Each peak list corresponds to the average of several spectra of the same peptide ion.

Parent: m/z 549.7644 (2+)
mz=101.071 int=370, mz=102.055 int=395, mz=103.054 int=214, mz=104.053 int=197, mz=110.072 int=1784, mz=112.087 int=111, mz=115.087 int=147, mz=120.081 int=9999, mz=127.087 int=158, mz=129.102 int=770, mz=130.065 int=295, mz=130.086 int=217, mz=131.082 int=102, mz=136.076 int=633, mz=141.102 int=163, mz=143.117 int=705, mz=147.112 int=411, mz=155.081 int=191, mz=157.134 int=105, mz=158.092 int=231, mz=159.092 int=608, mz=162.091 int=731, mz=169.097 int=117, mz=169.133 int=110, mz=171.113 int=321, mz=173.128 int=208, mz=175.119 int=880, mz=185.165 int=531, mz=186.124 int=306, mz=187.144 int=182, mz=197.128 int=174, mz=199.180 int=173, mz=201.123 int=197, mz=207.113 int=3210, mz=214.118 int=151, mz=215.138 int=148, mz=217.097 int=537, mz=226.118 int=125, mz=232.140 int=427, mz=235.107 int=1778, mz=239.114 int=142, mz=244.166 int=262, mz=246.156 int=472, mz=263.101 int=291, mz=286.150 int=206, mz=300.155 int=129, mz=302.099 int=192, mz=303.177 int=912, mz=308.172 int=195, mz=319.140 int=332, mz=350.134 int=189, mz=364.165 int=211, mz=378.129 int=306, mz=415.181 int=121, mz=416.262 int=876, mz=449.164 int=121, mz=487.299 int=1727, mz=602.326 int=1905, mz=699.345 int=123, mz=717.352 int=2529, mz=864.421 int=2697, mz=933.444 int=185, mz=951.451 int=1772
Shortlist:
#1 FSFDDALAGR, probability 99%
Modifications: none | Formula: C49H71N13O16 | Theoretical neutral mass: 1097.5142 Da | Explained intensity: 72% | Cleavages seen: 9 of 9 | Organism: Escherichia coli | Residues whose order the peaks leave open: none
Fragment ions:
ion	m/z
immonium R-NH3	112.087
immonium F	120.081
y1-NH3	158.092
y1	175.119
a2	207.113
b2-H2O	217.097
y2	232.140
b2	235.107
FD internal	263.101
y3-NH3	286.150
DAL internal	300.155
DDA internal	302.099
y3	303.177
SFD internal	350.134
b3-H2O	364.165
FDD internal	378.129
DDAL internal	415.181
y4	416.262
FDDA internal	449.164
y5	487.299
y6	602.326
y7-H2O	699.345
y7	717.352
y8	864.421
y9-H2O	933.444
y9	951.451

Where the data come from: Taxonomy: Escherichia coli. Fragment ions were generated by HCD.